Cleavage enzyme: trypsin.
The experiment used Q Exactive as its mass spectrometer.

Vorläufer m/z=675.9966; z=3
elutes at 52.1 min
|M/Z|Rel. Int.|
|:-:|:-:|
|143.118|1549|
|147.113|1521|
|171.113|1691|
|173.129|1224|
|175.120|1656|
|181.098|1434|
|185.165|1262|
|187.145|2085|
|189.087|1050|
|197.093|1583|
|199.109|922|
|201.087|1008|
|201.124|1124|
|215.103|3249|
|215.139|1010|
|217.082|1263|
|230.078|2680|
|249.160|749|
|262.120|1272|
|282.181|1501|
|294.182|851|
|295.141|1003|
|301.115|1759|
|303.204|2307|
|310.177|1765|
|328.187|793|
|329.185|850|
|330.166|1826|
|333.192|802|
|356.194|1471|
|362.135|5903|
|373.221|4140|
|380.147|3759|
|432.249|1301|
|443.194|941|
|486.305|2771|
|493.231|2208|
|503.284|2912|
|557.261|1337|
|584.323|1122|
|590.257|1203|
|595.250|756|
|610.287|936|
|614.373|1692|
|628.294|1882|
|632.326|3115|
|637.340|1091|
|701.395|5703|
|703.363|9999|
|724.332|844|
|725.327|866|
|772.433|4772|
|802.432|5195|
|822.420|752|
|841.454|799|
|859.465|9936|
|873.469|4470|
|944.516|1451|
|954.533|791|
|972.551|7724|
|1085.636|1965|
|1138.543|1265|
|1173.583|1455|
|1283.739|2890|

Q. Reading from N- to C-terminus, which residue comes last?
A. Residue: lysine (K).

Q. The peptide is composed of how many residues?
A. 20 residues.

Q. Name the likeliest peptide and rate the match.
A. DTYLFGGVNDAAVAEAEGVK (confident, 99%)

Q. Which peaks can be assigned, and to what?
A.
ion	m/z
y1	147.11
a2	189.09
b2	217.08
FGG internal	262.12
NDA internal	301.12
y3	303.20
b3-H2O	362.14
b3	380.15
y4	432.25
b4	493.23
y5	503.28
y6	632.33
y7	703.36
y8	802.43
y9	873.47
y10	944.52
y12	1173.58

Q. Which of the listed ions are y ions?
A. y1, y3, y4, y5, y6, y7, y8, y9, y10 and y12.